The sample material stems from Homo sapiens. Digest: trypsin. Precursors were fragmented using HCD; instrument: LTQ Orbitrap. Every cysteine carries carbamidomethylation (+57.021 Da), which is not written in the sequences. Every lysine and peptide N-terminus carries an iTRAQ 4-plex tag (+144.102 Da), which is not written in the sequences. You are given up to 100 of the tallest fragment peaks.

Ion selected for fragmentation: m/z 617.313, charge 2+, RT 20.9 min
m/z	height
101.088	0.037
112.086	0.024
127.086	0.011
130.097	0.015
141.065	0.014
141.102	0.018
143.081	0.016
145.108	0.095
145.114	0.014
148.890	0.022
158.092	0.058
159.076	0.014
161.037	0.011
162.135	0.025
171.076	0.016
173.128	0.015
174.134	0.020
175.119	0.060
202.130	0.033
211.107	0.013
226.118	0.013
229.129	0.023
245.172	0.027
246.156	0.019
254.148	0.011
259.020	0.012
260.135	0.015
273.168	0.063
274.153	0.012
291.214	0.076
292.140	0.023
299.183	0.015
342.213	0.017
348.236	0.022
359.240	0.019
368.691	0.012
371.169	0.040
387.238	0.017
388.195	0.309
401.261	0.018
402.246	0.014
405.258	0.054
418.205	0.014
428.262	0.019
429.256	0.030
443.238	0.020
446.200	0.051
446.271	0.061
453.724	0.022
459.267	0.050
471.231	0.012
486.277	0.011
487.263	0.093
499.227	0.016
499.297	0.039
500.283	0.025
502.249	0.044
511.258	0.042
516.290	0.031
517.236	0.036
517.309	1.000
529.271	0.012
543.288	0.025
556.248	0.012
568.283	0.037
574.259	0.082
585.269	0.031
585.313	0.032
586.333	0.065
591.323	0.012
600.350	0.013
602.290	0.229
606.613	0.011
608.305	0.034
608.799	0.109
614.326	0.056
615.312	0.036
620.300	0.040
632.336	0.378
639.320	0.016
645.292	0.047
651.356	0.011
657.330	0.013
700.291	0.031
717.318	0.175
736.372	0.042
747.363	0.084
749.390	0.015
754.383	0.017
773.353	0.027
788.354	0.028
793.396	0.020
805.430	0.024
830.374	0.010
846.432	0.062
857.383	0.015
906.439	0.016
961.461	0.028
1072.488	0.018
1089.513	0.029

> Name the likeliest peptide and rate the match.
1) QDVDN(deam)ASLAR	99%

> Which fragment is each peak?
112.086 (imm. R-17) | 141.065 (int(AS-18)) | 145.108 (cleaved tag) | 158.092 (y1-17) | 159.076 (int(AS)) | 175.119 (y1) | 229.129 (y2-17) | 245.172 (a1) | 246.156 (y2) | 273.168 (b1) | 342.213 (y3-17) | 359.240 (y3) | 371.169 (b2-17) | 388.195 (b2) | 428.262 (y4-18) | 446.271 (y4) | 459.267 (a3) | 487.263 (b3) | 499.297 (y5-18) | 500.283 (y5-17) | 517.309 (y5) | 585.269 (b4-17) | 602.290 (b4) | 608.305 (precursor-18(2+)) | 608.799 (precursor-17(2+)) | 614.326 (y6-18) | 615.312 (y6-17) | 632.336 (y6) | 700.291 (b5-17) | 717.318 (b5) | 747.363 (y7) | 788.354 (b6) | 846.432 (y8) | 857.383 (b7-18) | 961.461 (y9)

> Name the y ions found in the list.
y1, y2, y3, y4, y5, y6, y7, y8 and y9.